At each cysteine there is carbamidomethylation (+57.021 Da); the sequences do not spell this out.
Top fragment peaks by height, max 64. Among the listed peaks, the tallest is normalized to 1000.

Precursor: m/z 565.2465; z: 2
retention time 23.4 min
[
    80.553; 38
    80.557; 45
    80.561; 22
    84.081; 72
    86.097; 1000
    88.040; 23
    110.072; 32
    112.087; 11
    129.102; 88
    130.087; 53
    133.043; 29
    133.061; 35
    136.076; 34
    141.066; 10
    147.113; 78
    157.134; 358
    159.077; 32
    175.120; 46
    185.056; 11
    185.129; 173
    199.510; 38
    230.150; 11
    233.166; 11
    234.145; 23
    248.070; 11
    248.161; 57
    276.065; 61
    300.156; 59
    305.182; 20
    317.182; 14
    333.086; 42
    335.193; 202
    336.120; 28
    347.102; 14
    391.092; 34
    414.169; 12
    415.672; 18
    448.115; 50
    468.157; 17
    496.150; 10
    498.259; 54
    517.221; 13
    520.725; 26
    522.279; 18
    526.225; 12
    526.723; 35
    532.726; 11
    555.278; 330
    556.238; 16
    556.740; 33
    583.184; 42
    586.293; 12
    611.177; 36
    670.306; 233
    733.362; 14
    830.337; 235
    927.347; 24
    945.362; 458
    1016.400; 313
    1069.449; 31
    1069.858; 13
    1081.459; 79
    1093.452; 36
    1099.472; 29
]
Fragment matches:
y1: 147.113
y2: 248.161
y3: 335.193
y4: 498.259
y5: 555.278
y6: 670.306
y7: 830.337
y7(2+): 415.672
y8: 945.362
y9: 1016.400
b2: 185.129
b3: 300.156
y1-H2O: 129.102
y1-NH3: 130.087
y2-H2O: 230.150
y3-H2O: 317.182
y8-H2O: 927.347
a2: 157.134
p-H2O(2+): 556.238
int(DC-CO): 248.070
int(DC): 276.065
int(CDG): 333.086
int(DGY): 336.120
int(ADC): 347.102
int(DCD): 391.092
int(DCDG): 448.115
int(CDGY): 496.150
Imm-K-NH3: 84.081
Imm-L/I: 86.097
Imm-D: 88.040
Imm-C(cam): 133.043
Imm-Y: 136.076
Proposed peptide: LADCDGYSTK - confident
Modifications: only the fixed ones | Chemical formula: C46H72N12O19S | Theoretical neutral mass: 1128.4757 Da | Precursor error: +2.4 ppm | Backbone bonds with an ion: 9 of 9 | From protein: Signal peptide peptidase SppA (sppA, A0A0B7GW95) | Measured neutral mass: 1128.478 Da | Order taken from the database: none

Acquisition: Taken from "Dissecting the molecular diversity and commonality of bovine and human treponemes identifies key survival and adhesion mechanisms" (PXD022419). The sample: organism: Treponema phagedenis; material: cell pellet. Proteins were proteolysed with trypsin. Instrument: Q Exactive.